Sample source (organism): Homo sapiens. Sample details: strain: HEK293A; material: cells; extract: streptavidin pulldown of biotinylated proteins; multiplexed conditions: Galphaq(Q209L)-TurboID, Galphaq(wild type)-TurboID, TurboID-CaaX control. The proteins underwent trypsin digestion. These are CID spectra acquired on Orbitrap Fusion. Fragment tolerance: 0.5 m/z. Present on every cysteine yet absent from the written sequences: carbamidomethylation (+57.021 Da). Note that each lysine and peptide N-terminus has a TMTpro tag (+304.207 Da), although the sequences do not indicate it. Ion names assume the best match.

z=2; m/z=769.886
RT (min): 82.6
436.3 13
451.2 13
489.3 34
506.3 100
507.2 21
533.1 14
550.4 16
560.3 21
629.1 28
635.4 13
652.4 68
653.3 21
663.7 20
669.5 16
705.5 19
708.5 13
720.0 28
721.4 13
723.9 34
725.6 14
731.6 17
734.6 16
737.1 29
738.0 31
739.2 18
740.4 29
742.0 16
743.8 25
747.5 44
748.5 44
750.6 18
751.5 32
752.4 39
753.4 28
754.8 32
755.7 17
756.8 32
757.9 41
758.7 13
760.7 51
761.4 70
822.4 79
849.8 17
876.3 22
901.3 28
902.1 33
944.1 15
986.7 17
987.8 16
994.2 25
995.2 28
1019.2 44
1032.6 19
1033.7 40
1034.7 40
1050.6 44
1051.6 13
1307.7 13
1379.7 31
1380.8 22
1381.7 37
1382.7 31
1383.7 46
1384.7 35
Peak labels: {"y4": 489.3, "y8": 876.3, "b1": 436.3, "b2": 550.4, "b7": 1050.6, "b9": 1307.7, "b2-NH3": 533.1, "b7-H2O": 1032.6, "a3": 635.4, "precursor-H2O++": 760.7, "b7 isotope": 1051.6}
Candidates, best first:
1) MNLTGNDQEGR (probable, 95%)
Chemical formula: C55[13C]7H104N18[15N]2O23S
Monoisotopic mass: 1537.7479 Da
Explained intensity: 14%
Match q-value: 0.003
Neutral mass: 1537.757 Da
Order not shown by the fragments: T4-D7, Q8-E9, G10-R11